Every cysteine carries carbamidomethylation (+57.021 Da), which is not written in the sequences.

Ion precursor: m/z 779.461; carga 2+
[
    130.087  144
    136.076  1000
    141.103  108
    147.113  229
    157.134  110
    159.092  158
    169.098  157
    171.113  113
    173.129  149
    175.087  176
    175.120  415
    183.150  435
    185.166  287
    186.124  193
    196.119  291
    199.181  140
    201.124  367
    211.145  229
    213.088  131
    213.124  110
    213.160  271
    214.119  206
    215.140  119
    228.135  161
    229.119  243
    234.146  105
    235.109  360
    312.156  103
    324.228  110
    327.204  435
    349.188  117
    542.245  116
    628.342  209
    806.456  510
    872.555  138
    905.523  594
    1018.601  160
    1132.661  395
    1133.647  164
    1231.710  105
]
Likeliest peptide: VLNVNLVGTFNVIR
Chance of being right: 0.99
Explained intensity: 33%
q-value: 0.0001
Organism: Equus caballus
Neutral mass: 1556.907 Da
Order taken from the database: V1-L2, G8-I13
Interpreted peaks:
[
    130.087  144 (?)
    136.076  1000 (?)
    141.103  108 (?)
    147.113  229 (?)
    157.134  110 (?)
    159.092  158 (?)
    169.098  157 (?)
    171.113  113 (?)
    173.129  149 (?)
    175.087  176 (?)
    175.120  415 (y1)
    183.150  435 (?)
    185.166  287 (a2)
    186.124  193 (?)
    196.119  291 (?)
    199.181  140 (?)
    201.124  367 (?)
    211.145  229 (?)
    213.088  131 (?)
    213.124  110 (?)
    213.160  271 (b2)
    214.119  206 (?)
    215.140  119 (?)
    228.135  161 (?)
    229.119  243 (?)
    234.146  105 (?)
    235.109  360 (?)
    312.156  103 (?)
    324.228  110 (?)
    327.204  435 (b3)
    349.188  117 (?)
    542.245  116 (?)
    628.342  209 (?)
    806.456  510 (y7)
    872.555  138 (?)
    905.523  594 (y8)
    1018.601  160 (y9)
    1132.661  395 (y10)
    1133.647  164 (?)
    1231.710  105 (y11)
]

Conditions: Sample origin: Equus caballus. The sample: material: dental pulp of cheek tooth; extract: guanidine hydrochloride extract. Proteolysis: trypsin. Spectrometer: Q Exactive HF.